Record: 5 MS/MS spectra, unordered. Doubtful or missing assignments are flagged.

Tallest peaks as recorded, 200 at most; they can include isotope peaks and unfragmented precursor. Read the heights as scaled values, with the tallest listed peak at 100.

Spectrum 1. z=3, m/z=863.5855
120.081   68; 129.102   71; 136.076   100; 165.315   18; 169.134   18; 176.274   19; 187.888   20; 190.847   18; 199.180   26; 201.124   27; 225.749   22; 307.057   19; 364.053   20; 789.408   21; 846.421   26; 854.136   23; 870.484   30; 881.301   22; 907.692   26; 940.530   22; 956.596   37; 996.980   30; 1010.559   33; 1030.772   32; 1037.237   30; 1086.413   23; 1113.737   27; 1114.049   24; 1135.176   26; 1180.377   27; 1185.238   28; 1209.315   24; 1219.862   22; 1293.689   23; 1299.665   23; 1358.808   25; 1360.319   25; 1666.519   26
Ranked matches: unknown

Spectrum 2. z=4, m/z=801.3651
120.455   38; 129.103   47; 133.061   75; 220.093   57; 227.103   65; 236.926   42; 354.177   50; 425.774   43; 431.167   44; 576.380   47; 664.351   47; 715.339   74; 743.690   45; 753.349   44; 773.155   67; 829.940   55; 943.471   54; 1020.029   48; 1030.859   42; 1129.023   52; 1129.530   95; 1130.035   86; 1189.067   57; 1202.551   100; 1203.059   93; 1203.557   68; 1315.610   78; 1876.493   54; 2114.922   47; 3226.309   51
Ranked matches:
* DSADSHLTLKEQSMRWQENFPEPAANSN (tentative, 60%)
* something unlisted (tentative, 40%)
Peak identities:
- b(20)++, 1202.551
- b(19)++ iso1, 1129.530
- b(20)++ iso1, 1203.059
- b(19)++ iso2, 1130.035
- b(22)++, 1315.610
- y(1), 133.061
- b(20)++ iso2, 1203.557
- y(2), 220.093
- b(19)++, 1129.023
- int(PAAN), 354.177

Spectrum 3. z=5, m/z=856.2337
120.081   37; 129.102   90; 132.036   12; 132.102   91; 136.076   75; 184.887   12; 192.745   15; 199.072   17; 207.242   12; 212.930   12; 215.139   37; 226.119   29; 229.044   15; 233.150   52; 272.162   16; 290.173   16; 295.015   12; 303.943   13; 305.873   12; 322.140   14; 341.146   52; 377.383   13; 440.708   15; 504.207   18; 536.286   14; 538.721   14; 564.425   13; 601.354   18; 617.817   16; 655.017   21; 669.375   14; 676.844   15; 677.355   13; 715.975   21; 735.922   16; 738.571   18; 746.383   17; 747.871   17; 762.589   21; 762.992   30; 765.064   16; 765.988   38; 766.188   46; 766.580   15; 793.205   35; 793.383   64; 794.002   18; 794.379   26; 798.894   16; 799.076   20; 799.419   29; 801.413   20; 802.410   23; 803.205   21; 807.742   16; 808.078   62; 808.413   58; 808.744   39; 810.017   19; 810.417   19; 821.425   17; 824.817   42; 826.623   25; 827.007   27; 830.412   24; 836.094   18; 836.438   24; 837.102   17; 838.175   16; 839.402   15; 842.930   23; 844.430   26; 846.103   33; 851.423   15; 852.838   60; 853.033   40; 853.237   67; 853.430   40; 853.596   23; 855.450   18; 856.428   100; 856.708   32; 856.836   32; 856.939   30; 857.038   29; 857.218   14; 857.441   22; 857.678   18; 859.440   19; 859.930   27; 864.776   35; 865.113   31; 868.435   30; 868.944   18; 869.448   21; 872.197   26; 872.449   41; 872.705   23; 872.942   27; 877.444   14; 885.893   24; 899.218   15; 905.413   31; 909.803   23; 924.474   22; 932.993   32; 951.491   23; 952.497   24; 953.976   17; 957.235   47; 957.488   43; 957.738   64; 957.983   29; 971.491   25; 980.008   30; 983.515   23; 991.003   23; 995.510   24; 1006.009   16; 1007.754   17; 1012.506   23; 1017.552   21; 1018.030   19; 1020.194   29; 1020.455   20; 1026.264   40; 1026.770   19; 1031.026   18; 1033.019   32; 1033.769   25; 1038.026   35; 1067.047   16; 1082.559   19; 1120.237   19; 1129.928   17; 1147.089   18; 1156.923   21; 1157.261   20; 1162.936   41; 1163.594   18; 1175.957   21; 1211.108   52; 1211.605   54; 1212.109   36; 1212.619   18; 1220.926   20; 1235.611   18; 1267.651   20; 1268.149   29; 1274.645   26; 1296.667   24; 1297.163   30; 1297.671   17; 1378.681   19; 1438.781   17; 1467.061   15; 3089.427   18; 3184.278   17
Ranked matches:
* [Acetyl]-SSFQERQKSLFNQLKVAEEEIGYSKTNKATPQDYGTI (fairly confident, 90%)
Intensity explained: 25% | Bond coverage: 10 of 36 | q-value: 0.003 | Order not shown by the fragments: S1-Q7, K8-N12, Q13-L14, K15-V16, G22-Y34
Peak identities:
- y(1), 132.102
- imm(Y), 136.076
- precursor-NH3^5 iso2, 853.237
- precursor-NH3^5, 852.838
- b(20)++ iso1, 1211.605
- y(2), 233.150
- int(PQD), 341.146
- b(20)++, 1211.108
- precursor-NH3^5 iso3, 853.430
- precursor-NH3^5 iso1, 853.033
- y(2)-H2O, 215.139
- imm(F), 120.081
- b(20)++ iso2, 1212.109
- b(7), 905.413
- b(14)++, 868.435
- b(21)++ iso1, 1268.149
- b(14)-NH3++, 859.930
- b(14)++ iso2, 869.448
- b(17)++, 1017.552
- b(16)+++, 655.017
- b(21)++, 1267.651
- b(14)-H2O++, 859.440
- b(20)++ iso3, 1212.619
- int(PQDY), 504.207
- b(14)++ iso1, 868.944
- b(12)++, 747.871
- b(2)-H2O, 199.072
- b(20)+++, 807.742
- y(3)-H2O, 272.162
- y(3), 290.173
- int(YGT), 322.140

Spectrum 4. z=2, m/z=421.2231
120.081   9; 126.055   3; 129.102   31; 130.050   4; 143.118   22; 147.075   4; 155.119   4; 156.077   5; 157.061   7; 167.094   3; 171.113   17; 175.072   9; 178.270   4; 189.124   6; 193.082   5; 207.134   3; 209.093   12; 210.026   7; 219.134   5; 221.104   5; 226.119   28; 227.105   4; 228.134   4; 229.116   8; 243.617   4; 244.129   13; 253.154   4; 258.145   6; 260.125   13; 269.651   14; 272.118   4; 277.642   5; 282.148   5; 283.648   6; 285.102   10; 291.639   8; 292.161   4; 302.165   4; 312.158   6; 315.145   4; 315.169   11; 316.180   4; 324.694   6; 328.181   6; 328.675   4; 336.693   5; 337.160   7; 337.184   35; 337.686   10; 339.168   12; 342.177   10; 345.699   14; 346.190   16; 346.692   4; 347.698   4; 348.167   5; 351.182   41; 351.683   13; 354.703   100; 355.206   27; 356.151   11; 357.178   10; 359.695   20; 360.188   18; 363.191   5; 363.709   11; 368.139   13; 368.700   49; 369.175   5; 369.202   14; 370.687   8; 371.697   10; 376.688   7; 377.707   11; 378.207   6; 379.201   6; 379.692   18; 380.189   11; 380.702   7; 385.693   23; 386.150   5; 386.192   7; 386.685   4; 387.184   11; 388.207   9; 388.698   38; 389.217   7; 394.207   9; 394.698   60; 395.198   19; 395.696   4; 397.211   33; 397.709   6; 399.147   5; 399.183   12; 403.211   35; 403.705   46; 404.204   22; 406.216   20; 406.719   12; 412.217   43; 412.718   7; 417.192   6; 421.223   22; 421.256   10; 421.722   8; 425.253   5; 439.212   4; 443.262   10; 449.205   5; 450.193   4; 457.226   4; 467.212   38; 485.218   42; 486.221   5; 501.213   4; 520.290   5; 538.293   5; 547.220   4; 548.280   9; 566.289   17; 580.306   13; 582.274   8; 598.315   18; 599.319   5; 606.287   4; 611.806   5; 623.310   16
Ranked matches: no reliable match

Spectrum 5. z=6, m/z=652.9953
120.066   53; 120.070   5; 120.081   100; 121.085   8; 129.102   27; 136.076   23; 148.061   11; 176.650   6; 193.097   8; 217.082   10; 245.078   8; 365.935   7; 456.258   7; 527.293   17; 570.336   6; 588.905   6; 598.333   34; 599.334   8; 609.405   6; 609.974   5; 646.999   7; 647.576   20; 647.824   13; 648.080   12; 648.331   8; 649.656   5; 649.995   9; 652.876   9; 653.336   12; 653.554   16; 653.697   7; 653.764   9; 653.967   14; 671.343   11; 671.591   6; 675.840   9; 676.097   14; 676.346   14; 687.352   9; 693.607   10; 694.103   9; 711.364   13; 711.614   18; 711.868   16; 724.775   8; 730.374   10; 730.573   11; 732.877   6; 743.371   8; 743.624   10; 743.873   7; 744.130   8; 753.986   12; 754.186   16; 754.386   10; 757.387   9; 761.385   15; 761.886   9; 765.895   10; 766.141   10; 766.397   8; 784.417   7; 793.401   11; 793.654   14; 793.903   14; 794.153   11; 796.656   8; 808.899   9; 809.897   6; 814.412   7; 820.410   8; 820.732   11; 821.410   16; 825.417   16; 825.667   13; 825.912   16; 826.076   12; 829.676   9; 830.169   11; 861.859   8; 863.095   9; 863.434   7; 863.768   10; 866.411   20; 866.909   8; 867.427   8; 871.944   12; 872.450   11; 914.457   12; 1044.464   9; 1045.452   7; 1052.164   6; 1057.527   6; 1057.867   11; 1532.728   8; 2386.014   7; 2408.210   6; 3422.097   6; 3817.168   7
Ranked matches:
* DRLAAAFGASRQEQDDYALRSHKLAAEAQQKGYFT (fairly confident, 90%)
Intensity explained: 32% | Bond coverage: 10 of 34 | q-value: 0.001 | Order not shown by the fragments: D1-A4, F7-E13, Q14-D15, Y17-H22, L24-Q29, Q30-F34
Peak identities:
- imm(F), 120.081
- y(1), 120.066
- b(6), 598.333
- imm(Y), 136.076
- b(16)++, 866.411
- b(5), 527.293
- b(29)+++ iso1, 1057.867
- b(23)+++ iso2, 863.768
- b(23)+++, 863.095
- b(13)++, 687.352
- precursor-H2O^6, 649.995
- b(15)++, 808.899
- b(6) iso1, 599.334
- b(16)++ iso1, 866.909
- imm(F) iso1, 121.085
- y(6), 743.371
- b(22)+++, 820.410
- b(4), 456.258
- b(23)+++ iso1, 863.434
- b(8)-H2O, 784.417
- a(6), 570.336
- b(29)+++, 1057.527

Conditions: The biological material was derived from Trichoplusia ni. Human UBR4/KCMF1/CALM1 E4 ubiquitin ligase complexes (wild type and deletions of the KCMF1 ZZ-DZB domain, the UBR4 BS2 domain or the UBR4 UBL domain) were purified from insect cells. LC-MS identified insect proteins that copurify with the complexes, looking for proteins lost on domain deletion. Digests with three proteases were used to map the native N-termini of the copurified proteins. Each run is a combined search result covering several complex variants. The sample: strain: High Five cells; material: purified recombinant human UBR4/KCMF1/CALM1 complex with copurified insect proteins; extract: HisTrap affinity and size-exclusion purification. Protein digestion was performed with Asp-N. Instrument: Orbitrap Exploris 480; fragmentation: HCD.